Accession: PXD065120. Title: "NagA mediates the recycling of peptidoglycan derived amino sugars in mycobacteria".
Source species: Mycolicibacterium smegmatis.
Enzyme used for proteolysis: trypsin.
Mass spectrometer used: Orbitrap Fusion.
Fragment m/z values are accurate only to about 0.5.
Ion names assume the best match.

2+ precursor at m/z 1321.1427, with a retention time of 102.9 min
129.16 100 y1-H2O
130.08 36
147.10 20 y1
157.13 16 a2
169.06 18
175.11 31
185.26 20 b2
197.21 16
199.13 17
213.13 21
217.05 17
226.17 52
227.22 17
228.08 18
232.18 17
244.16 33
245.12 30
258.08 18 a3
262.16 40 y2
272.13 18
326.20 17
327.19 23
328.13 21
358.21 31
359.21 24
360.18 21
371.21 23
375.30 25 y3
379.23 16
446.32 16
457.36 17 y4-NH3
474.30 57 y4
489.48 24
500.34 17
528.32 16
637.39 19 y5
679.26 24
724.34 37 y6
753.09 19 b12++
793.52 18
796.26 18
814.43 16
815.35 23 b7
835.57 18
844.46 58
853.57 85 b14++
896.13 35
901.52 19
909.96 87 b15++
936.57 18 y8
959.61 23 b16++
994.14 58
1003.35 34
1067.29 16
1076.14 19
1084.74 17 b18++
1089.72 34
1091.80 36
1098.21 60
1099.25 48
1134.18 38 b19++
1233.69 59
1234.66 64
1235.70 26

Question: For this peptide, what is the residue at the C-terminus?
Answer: Lysine (K)

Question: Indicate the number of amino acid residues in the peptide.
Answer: 22 residues long.

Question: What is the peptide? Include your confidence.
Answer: IATDEERHEEFFSNLVSYVLDK
Conf.: near certain, 99%

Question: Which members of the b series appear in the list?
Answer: b2, b7, b12, b14, b15, b16, b18 and b19.